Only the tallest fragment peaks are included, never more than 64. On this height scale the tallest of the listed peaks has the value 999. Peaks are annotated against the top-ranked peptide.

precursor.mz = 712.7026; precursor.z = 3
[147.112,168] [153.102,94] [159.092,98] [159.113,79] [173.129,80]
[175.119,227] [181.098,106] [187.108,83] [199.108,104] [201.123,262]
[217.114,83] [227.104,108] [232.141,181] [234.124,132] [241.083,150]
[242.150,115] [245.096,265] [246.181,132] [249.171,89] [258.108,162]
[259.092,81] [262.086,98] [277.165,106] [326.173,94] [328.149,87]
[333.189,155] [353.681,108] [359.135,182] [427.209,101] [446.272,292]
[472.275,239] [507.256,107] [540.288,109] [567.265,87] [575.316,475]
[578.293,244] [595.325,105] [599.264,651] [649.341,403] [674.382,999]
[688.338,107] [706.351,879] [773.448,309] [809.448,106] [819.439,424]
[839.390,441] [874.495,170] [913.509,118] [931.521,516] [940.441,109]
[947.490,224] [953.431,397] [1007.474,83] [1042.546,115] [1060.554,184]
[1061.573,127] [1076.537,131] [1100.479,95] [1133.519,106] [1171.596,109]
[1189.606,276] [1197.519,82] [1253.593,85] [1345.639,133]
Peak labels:
175.119  y1
232.141  y2
333.189  y3
446.272  y4
575.316  y5
674.382  y6
773.448  y7
874.495  y8
931.521  y9
1060.554  y10
1189.606  y11
277.165  b2
507.256  b4
578.293  b5
706.351  b6
353.681  b6²⁺
819.439  b7
947.490  b8
1076.537  b9
913.509  y9-H2O
1042.546  y10-H2O
1171.596  y11-H2O
688.338  b6-H2O
1345.639  b12-H2O
249.171  a2
173.129  int TV-CO
201.123  int TV
241.083  int EE-H2O
242.150  int QI
258.108  int QE
259.092  int EE
Putative IDs: {"[Delta:H(2)C(2)]-LHTEAQIQEEGTVVELTGR": "80%", "something unlisted": "20%"}
Measured neutral mass: 2135.086 Da

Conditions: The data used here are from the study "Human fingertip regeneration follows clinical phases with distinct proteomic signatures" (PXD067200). Organism: Homo sapiens. Sample conditions: material: wound fluid; clinical group: fingertip amputation wound; treatment: silicone finger cap. The protein sample was treated with trypsin for digestion. The data come from Q Exactive HF.